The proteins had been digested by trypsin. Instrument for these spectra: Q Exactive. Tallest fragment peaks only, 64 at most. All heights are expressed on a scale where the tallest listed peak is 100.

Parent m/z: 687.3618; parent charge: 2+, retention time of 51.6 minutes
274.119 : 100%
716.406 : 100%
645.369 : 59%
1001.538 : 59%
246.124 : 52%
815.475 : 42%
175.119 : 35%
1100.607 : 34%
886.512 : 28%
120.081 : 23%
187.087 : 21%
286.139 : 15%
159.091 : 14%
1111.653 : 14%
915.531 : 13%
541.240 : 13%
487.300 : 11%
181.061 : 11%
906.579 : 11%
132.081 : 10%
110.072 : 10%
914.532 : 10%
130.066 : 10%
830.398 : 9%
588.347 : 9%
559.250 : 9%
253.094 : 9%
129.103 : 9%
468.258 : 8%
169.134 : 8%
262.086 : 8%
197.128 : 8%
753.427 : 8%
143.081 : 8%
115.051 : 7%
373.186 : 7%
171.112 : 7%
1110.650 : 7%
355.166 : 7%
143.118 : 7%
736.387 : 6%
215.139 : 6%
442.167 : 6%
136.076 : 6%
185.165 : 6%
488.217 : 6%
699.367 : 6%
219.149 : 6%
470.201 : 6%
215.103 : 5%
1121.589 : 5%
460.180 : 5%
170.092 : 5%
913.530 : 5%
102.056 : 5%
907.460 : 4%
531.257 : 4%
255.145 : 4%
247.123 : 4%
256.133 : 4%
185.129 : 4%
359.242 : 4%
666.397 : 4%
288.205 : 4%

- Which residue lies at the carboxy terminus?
  R = arginine.

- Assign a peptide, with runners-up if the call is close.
  SWVDAVAGTGAAIR - 99%

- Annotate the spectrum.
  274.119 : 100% b2
716.406 : 100% y8
645.369 : 59% y7
1001.538 : 59% y11
246.124 : 52% a2
815.475 : 42% y9
175.119 : 35% y1
1100.607 : 34% y12
886.512 : 28% y10
120.081 : 23% ?
187.087 : 21% ?
286.139 : 15% internal VDA
159.091 : 14% Imm-W
1111.653 : 14% ?
915.531 : 13% ?
541.240 : 13% b5-H2O
487.300 : 11% y5
181.061 : 11% ?
906.579 : 11% ?
132.081 : 10% ?
110.072 : 10% ?
914.532 : 10% ?
130.066 : 10% ?
830.398 : 9% ?
588.347 : 9% y6
559.250 : 9% b5
253.094 : 9% ?
129.103 : 9% ?
468.258 : 8% ?
169.134 : 8% ?
262.086 : 8% ?
197.128 : 8% ?
753.427 : 8% ?
143.081 : 8% internal AA
115.051 : 7% ?
373.186 : 7% b3
171.112 : 7% internal AV
1110.650 : 7% ?
355.166 : 7% ?
143.118 : 7% internal AV-CO
736.387 : 6% ?
215.139 : 6% ?
442.167 : 6% ?
136.076 : 6% ?
185.165 : 6% ?
488.217 : 6% b4
699.367 : 6% ?
219.149 : 6% ?
470.201 : 6% b4-H2O
215.103 : 5% internal VD
1121.589 : 5% ?
460.180 : 5% ?
170.092 : 5% ?
913.530 : 5% ?
102.056 : 5% ?
907.460 : 4% ?
531.257 : 4% a5
255.145 : 4% ?
247.123 : 4% ?
256.133 : 4% ?
185.129 : 4% internal AI
359.242 : 4% y3
666.397 : 4% ?
288.205 : 4% y2

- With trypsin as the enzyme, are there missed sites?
  No, none.

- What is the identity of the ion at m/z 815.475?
  At m/z 815.475: y9, corresponding to the last 9 residues (VAGTGAAIR), charge 1+.